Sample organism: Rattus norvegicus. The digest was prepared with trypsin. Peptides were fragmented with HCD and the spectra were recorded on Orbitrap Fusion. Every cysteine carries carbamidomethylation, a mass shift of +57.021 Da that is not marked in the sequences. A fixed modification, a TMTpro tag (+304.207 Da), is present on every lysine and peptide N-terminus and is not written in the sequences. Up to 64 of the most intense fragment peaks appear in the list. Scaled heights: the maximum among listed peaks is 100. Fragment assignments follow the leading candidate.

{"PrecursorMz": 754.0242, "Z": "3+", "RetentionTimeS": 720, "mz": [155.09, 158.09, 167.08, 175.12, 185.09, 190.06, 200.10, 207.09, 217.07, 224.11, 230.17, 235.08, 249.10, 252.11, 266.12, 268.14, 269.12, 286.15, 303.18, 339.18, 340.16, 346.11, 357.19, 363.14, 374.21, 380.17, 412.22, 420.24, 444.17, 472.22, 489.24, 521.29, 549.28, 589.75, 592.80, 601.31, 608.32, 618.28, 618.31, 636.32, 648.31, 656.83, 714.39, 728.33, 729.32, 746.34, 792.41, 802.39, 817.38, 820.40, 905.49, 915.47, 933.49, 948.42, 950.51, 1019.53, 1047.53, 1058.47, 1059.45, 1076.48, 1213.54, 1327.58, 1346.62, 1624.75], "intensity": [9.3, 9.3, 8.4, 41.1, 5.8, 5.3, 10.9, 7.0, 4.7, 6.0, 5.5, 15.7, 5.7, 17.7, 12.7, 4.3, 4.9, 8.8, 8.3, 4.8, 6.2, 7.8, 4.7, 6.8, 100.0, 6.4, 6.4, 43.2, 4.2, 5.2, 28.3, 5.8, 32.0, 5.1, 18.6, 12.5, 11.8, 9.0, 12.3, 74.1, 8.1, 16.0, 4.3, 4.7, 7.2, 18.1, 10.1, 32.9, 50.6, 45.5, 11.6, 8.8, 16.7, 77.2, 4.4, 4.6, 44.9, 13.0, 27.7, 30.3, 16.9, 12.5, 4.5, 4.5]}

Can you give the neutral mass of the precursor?
The expression (m/z − 1.00728) × 3 evaluates to 2259.051 Da.

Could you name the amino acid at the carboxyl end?
Arginine, R.

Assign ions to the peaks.
m/z 175.12: y1+
m/z 303.18: y2+
m/z 374.21: y3+
m/z 489.24: y4+
m/z 618.28: y5+
m/z 746.34: y6+
m/z 817.38: y7+
m/z 948.42: y8+
m/z 1076.48: y9+
m/z 1213.54: y10+
m/z 1327.58: y11+
m/z 1624.75: y14+
m/z 420.24: b1+
m/z 549.28: b2+
m/z 636.32: b3+
m/z 820.40: b5+
m/z 933.49: b6+
m/z 1047.53: b7+
m/z 592.80: b8++
m/z 656.83: b9++
m/z 158.09: y1-NH3+
m/z 286.15: y2-NH3+
m/z 357.19: y3-NH3+
m/z 472.22: y4-NH3+
m/z 728.33: y6-H2O+
m/z 729.32: y6-NH3+
m/z 1058.47: y9-H2O+
m/z 1059.45: y9-NH3+
m/z 618.31: b3-H2O+
m/z 802.39: b5-H2O+
m/z 915.47: b6-H2O+
m/z 648.31: b9-NH3++
m/z 521.29: a2+
m/z 608.32: a3+
m/z 792.41: a5+
m/z 905.49: a6+
m/z 1019.53: a7+
m/z 167.08: internal-SP-H2O
m/z 185.09: internal-SP
m/z 200.10: internal-AQ
m/z 224.11: internal-NH-CO
m/z 252.11: internal-NH
m/z 266.12: internal-HQ
m/z 380.17: internal-NHQ
m/z 412.22: internal-PSIN
m/z 444.17: internal-AQED

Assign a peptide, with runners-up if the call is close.
DESPSINHQMAQEDAQR (99%)

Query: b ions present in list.
b1, b2, b3, b5, b6, b7, b8 and b9.